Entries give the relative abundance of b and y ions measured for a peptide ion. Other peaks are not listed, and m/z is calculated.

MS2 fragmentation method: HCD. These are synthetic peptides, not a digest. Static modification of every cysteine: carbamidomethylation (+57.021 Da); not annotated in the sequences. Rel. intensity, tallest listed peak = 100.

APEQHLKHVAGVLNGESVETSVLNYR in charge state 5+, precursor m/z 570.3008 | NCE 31
169.097 7 b_2
175.119 12 y_1
283.158 7 y_4++
298.140 4 b_3
332.692 4 y_5++
338.182 10 y_2
376.208 2 y_6++
423.235 7 b_12+++
426.198 3 b_4
426.732 3 y_7++
452.225 49 y_3
460.930 4 b_13+++
471.251 3 b_8++
520.785 6 b_9++
556.304 7 b_10++
560.965 1 b_16+++
563.257 3 b_5
565.309 100 y_4
584.304 13 y_10++
584.815 18 b_11++
634.349 57 b_12++
664.378 25 y_5
676.341 5 b_6
690.891 31 b_13++
734.357 3 y_13++
751.410 24 y_6
799.424 3 b_23+++
804.436 3 b_7
852.457 19 y_7
884.460 2 b_17++
981.500 12 y_8
1168.622 1 b_11
1267.691 1 b_12
1380.775 1 b_13

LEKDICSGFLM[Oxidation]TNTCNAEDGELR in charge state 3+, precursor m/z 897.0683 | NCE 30
175.119 52 y_1
243.134 23 b_2
288.203 55 y_2
474.267 79 y_4
486.256 49 b_4
532.227 21 y_9++
589.294 81 y_5
599.340 18 b_5
718.337 87 y_6
759.371 24 b_6
789.374 79 y_7
903.417 100 y_8
903.424 100 b_8
1050.492 58 b_9
1063.447 85 y_9
1163.577 29 b_10
1164.495 86 y_10
1310.612 26 b_11
1379.586 44 y_12

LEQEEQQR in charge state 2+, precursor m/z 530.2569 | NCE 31
175.119 21 y_1
243.134 35 b_2
303.178 22 y_2
371.193 7 b_3
431.236 24 y_3
560.279 30 y_4
689.321 56 y_5
817.380 100 y_6
946.422 33 y_7

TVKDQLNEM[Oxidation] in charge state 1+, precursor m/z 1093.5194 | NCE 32
444.245 41 b_4
572.304 82 b_5
685.388 100 b_6
799.431 62 b_7
893.403 67 y_7
928.473 55 b_8

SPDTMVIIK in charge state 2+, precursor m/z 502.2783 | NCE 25
147.113 13 y_1
185.092 20 b_2
260.197 9 y_2
300.119 9 b_3
302.199 1 y_5++
352.722 1 y_6++
373.281 6 y_3
401.167 4 b_4
410.236 1 y_7++
458.762 100 y_8++
472.349 5 y_4
532.207 2 b_5
603.390 9 y_5
631.276 5 b_6
704.438 13 y_6
744.360 5 b_7
819.464 34 y_7
857.444 2 b_8
916.517 2 y_8

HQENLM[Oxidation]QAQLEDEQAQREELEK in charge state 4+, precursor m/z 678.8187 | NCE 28
147.113 20 y_1
385.169 67 b_6++
449.198 53 b_7++
484.716 37 b_8++
509.210 26 b_4
548.746 10 b_9++
565.794 16 y_9++
622.294 81 b_5
630.315 14 y_10++
669.809 45 b_11++
687.828 27 y_11++
752.350 57 y_12++
769.330 41 b_6
808.892 94 y_13++
872.921 100 y_14++
897.388 29 b_7
908.440 82 y_15++
968.425 14 b_8
972.469 21 y_16++

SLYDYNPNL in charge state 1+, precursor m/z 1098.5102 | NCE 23
201.123 5 b_2
246.145 4 y_2
343.198 96 y_3
364.187 6 b_3
457.241 59 y_4
479.214 20 b_4
620.304 7 y_5
642.277 23 b_5
735.331 5 y_6
756.320 100 b_6
853.373 9 b_7
898.394 12 y_7
967.416 10 b_8

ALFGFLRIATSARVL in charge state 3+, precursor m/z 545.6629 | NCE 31
132.102 1 y_1
185.128 12 b_2
231.170 1 y_2
273.174 1 y_5++
323.698 1 y_6++
332.197 1 b_3
403.240 1 b_7++
458.309 1 y_4
493.809 2 y_9++
545.341 6 y_5
550.351 6 y_10++
623.885 11 y_11++
646.388 5 y_6
652.396 53 y_12++
717.425 5 y_7
725.930 100 y_13++
782.472 2 y_14++
805.472 1 b_7
830.509 1 y_8
918.556 1 b_8

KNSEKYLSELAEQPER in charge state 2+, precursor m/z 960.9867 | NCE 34
175.119 57 y_1
243.145 11 b_2
330.177 12 b_3
401.214 46 y_3
459.220 15 b_4
529.273 33 y_4
587.315 29 b_5
658.315 23 y_5
729.353 32 y_6
750.378 10 b_6
842.437 40 y_7
863.462 16 b_7
896.939 9 y_15++
971.479 23 y_8
1058.511 100 y_9
1171.595 77 y_10
1334.659 66 y_11
1462.754 11 y_12

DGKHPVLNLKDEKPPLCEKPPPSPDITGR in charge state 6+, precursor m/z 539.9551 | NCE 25
167.098 2 y_3++
175.119 3 y_1
219.608 5 b_4++
223.640 4 y_4++
232.140 14 y_2
301.151 3 b_3
317.669 2 b_6++
329.680 100 y_6++
333.188 55 y_3
368.217 2 b_10+++
431.233 3 b_8++
438.210 12 b_4
446.272 36 y_4
487.775 3 b_9++
492.272 2 b_13+++
518.775 8 y_10++
555.287 6 y_15+++
561.299 39 y_5
587.638 3 y_16+++
609.336 6 b_11++
634.331 3 b_6
647.344 2 y_12++
658.352 52 y_6
691.026 3 b_18+++
711.693 5 y_19+++
727.359 5 y_13++
745.384 9 y_7
754.391 3 y_20+++
830.777 3 b_22+++
842.437 4 y_8
880.954 2 y_16++

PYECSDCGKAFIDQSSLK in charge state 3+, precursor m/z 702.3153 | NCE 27
147.113 8 y_1
260.197 3 y_2
261.123 23 b_2
347.229 3 y_3
390.166 12 b_3
434.261 3 y_4
549.205 1 b_9++
550.197 3 b_4
562.320 13 y_5
568.819 3 y_10++
584.724 14 b_10++
597.330 4 y_11++
637.229 1 b_5
658.258 7 b_11++
677.345 42 y_12++
677.346 42 y_6
714.800 1 b_12++
734.859 3 y_13++
752.256 10 b_6
772.313 8 b_13++
778.375 12 y_14++
790.430 15 y_7
858.390 43 y_15++
912.286 2 b_7
922.911 100 y_16++
937.499 21 y_8
969.308 5 b_8
1004.443 71 y_17++
1008.536 26 y_9
1097.403 4 b_9
1136.631 1 y_10
1168.440 3 b_10
1193.652 3 y_11
1353.683 2 y_12
1468.710 1 y_13

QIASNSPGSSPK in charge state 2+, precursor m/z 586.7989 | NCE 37
147.113 9 y_1
242.150 16 b_2
244.166 52 y_2
286.656 5 y_6++
313.187 9 b_3
330.172 1 y_7++
331.198 24 y_3
387.193 1 y_8++
400.219 2 b_4
418.230 8 y_4
475.251 10 y_5
572.304 100 y_6
659.336 37 y_7
755.368 3 b_8
773.379 19 y_8
842.400 3 b_9
860.411 34 y_9
931.448 64 y_10
1026.485 1 b_11
1044.532 4 y_11

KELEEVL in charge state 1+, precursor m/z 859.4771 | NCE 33
132.102 27 y_1
258.145 9 b_2
371.229 100 b_3
500.271 67 b_4
602.340 31 y_5
629.314 54 b_5
728.383 30 b_6

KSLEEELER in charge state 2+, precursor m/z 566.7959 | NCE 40
175.119 100 y_1
216.134 6 b_2
304.162 8 y_2
417.246 14 y_3
546.288 19 y_4
675.331 25 y_5
804.373 30 y_6
917.457 33 y_7
1004.490 75 y_8